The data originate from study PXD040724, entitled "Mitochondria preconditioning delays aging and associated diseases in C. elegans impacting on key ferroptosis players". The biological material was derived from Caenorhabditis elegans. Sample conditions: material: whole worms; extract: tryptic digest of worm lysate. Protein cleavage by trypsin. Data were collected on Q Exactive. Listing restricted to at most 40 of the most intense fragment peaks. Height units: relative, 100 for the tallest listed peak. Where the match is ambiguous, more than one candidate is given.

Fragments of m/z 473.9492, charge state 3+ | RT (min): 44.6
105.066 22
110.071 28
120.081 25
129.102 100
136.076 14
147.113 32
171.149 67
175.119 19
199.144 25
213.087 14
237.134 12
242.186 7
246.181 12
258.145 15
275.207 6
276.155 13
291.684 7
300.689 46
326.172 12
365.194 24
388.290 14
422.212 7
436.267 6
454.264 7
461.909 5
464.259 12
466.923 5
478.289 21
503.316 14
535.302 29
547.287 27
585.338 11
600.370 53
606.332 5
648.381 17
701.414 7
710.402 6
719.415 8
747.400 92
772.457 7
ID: LNHVAIATPDLKK (prob. 99%)
Elemental formula: C64H110N18O18; Calculated mass: 1418.8245 Da; Matched intensity: 51%; Protein match: Methylmalonyl-CoA epimerase, mitochondrial (mce-1, G5EEG4); Organism: Caenorhabditis elegans; Measured neutral mass: 1418.826 Da
What each peak is:
110.071	imm(H)
129.102	y1-H2O
147.113	y1
275.207	y2
291.684	y5-H2O^2
300.689	y5^2
326.172	int(PDL)
365.194	b3
388.290	y3
422.212	int(NHVA)
436.267	a4
454.264	int(PDLK)
464.259	b4
503.316	y4
535.302	b5
600.370	y5
648.381	b6
701.414	y6
719.415	b7
772.457	y7